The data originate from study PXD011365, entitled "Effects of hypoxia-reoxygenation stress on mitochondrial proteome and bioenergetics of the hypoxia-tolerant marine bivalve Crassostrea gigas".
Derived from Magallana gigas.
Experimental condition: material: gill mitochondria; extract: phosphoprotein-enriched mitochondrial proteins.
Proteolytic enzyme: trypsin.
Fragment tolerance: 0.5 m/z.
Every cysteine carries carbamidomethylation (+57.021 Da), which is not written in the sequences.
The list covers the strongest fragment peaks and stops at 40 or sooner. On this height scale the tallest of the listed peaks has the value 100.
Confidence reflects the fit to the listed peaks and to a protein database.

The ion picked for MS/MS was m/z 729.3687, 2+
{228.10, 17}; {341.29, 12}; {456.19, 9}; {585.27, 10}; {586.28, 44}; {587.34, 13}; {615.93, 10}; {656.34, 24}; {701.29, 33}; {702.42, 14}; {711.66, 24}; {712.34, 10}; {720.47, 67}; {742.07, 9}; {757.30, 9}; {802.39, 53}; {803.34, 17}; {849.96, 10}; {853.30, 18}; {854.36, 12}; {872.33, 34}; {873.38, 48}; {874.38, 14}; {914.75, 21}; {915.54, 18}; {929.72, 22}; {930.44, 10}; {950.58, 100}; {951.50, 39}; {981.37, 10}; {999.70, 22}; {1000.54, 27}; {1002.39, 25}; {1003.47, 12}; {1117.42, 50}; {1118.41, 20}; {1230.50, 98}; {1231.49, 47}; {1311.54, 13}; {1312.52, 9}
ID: VQLDEATDPWGVK
Probability correct: 99%
Formula: C65H100N16O22
Calculated mass: 1456.7198 Da
Precursor mass error: +2.1 ppm
Matched intensity: 67%
Bonds covered: 8 of 12
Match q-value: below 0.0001
Measured neutral mass: 1456.723 Da
Order not shown by the fragments: V1-Q2, P9-V12
Fragment ions:
* 586.28 = y5
* 701.29 = y6
* 802.39 = y7
* 873.38 = y8
* 1002.39 = y9
* 1117.42 = y10
* 1230.50 = y11
* 615.93 = y11++
* 228.10 = b2
* 341.29 = b3
* 456.19 = b4
* 585.27 = b5
* 656.34 = b6
* 757.30 = b7
* 872.33 = b8
* 1311.54 = b12
* 720.47 = p-H2O++
* 587.34 = y5 isotope
* 702.42 = y6 isotope
* 803.34 = y7 isotope
* 874.38 = y8 isotope
* 1003.47 = y9 isotope
* 1118.41 = y10 isotope
* 1231.49 = y11 isotope
* 1312.52 = b12 isotope